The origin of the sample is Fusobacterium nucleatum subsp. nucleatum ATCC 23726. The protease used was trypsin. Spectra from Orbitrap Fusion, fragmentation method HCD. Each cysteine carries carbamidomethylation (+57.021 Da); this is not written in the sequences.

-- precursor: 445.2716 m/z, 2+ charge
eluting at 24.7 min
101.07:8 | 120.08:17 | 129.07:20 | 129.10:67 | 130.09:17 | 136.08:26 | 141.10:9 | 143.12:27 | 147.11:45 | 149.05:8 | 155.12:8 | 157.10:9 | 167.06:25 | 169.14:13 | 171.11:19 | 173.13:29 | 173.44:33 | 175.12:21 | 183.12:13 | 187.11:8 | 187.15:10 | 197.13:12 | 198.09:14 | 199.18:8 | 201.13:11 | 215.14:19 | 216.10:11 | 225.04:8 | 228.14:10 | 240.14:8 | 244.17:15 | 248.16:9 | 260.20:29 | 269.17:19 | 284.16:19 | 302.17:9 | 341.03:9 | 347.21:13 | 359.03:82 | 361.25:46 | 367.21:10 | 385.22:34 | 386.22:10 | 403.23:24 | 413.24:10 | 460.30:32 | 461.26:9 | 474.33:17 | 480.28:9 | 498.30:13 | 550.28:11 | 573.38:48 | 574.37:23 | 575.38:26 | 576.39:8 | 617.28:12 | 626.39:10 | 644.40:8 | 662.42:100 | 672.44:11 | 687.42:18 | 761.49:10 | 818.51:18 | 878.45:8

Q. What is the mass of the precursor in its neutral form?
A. Result 888.529 Da; calc: (m/z − 1.00728) × 2.

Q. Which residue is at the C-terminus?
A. Lysine [K].

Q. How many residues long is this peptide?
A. Peptide length = 9 residues.

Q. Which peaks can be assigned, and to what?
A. 101.07 a_2, 129.07 b_2, 129.10 y_1-H2O, 130.09 y_1-NH3, 147.11 y_1, 228.14 b_3, 260.20 y_2, 284.16 int STI-H2O, 302.17 int STI, 361.25 y_3, 403.23 int STIT, 474.33 y_4, 575.38 y_5, 644.40 y_6-H2O, 662.42 y_6, 761.49 y_7, 818.51 y_8

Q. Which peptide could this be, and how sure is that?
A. AGVSTITLK
Est. probability: 99%

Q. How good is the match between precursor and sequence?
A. The calculated m/z is 445.2713, so the error is +0.7 ppm.

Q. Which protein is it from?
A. Histidine ammonia-lyase 2 (hutH2, Q8RDU4), residues 180 to 188.

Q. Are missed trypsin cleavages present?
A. The peptide contains none.